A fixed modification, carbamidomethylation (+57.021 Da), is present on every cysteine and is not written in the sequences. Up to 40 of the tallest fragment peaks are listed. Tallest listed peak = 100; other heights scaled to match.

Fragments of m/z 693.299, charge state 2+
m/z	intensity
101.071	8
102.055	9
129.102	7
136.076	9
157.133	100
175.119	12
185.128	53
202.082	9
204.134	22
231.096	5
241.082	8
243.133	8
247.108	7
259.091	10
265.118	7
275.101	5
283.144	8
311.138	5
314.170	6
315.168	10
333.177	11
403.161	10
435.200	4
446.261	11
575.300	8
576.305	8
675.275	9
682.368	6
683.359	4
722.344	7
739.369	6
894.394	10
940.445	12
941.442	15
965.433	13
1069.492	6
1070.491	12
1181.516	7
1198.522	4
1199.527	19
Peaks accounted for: 175.119 y1+ +R, 722.344 y6+, 894.394 y8+ +GD, 965.433 y9+ +A, 275.101 b2-H2O+, 403.161 b3-H2O+, 102.055 a1+, 265.118 a2+, 101.071 imm. Q, 136.076 imm. Y
Top candidate: EYQAGDFEAAER (90%)
Elemental formula: C59H84N16O23
Intensity explained: 18%
Bond coverage: 4 of 11
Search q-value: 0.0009
Protein: UDP-N-acetylglucosamine--peptide N-acetylglucosaminyltransferase 110 kDa subunit (OGT, O15294)
Location: 31-42

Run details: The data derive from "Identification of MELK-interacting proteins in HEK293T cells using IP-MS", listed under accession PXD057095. Taxonomy: Homo sapiens. Recorded for this sample: strain: HEK293T; material: cell lysate; extract: anti-FLAG immunoprecipitate, 3×FLAG peptide eluate; time: 48 h after transfection. The protease used was trypsin. Spectra from Q Exactive HF, fragmentation method HCD.